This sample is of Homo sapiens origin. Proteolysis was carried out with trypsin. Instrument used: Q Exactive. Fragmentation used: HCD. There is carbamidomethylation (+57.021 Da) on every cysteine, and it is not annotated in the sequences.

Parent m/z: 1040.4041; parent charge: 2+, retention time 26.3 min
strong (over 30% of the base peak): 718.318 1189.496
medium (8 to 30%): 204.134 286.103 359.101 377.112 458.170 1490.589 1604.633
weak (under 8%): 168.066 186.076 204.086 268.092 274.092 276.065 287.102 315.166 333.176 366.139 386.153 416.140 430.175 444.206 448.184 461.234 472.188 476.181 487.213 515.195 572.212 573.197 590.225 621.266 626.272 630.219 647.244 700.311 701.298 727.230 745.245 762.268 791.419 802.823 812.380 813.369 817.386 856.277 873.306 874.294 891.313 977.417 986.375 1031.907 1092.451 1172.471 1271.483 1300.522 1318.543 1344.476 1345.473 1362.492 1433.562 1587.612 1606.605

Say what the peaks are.
y2	204.13
y3	333.18
y4	461.23
y5	621.27
y6	718.32
y7	817.39
y8	977.42
y9	1092.45
y10	1189.50
y11	1318.54
y12	1433.56
y13	1490.59
y14	1604.63
y14++	802.82
b2	276.07
b3	377.11
b4	476.18
b5	590.23
b6	647.24
b7	762.27
b8	891.31
b12	1362.49
y3-H2O	315.17
y4-NH3	444.21
y6-H2O	700.31
y6-NH3	701.30
y10-NH3	1172.47
y11-H2O	1300.52
y14-NH3	1587.61
b3-H2O	359.10
b4-H2O	458.17
b5-H2O	572.21
b5-NH3	573.20
b6-NH3	630.22
b7-NH3	745.25
b8-H2O	873.31
b8-NH3	874.29
b12-H2O	1344.48
b12-NH3	1345.47
a4	448.18
int(NGDE)	416.14
int(PDCV)	472.19
int(PCQE)	515.20

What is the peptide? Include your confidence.
DCTVNGDEPDCVPCQEGK (confidence 99%)